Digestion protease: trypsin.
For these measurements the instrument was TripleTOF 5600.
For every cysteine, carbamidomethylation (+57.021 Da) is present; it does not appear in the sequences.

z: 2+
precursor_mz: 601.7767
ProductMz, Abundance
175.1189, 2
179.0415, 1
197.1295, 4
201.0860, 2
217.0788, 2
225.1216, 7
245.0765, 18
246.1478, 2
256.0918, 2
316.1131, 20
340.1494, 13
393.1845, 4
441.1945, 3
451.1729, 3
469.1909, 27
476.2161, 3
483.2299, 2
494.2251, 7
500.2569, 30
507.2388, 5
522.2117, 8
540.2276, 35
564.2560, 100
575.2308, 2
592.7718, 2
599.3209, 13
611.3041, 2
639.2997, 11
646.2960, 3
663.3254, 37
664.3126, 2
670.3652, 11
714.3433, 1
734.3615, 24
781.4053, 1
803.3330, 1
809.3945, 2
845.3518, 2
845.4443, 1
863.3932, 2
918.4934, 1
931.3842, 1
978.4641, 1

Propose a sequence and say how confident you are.
[-17.0265]-QLDEAVGNM[+15.9949]AR, 0.99

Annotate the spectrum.
564.26 is y5 | 663.33 is y6 | 540.23 is b5 | 500.26 is y5-64 | 469.19 is b4 | 734.36 is y7 | 316.11 is internal DEA | 245.08 is internal DE | 340.15 is b3 | 599.32 is y6-64 | 639.30 is b6 | 670.37 is y7-64 | 522.21 is b5-18 | 225.12 is b2 | 507.24 is y4 | 393.18 is y3 | 197.13 is a2 | 441.19 is a4 | 646.30 is y6-17 | 201.09 is internal EA | 592.77 is p-18(2+) | 863.39 is y8 | 175.12 is y1 | 611.30 is a6

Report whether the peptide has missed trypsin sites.
No site was missed.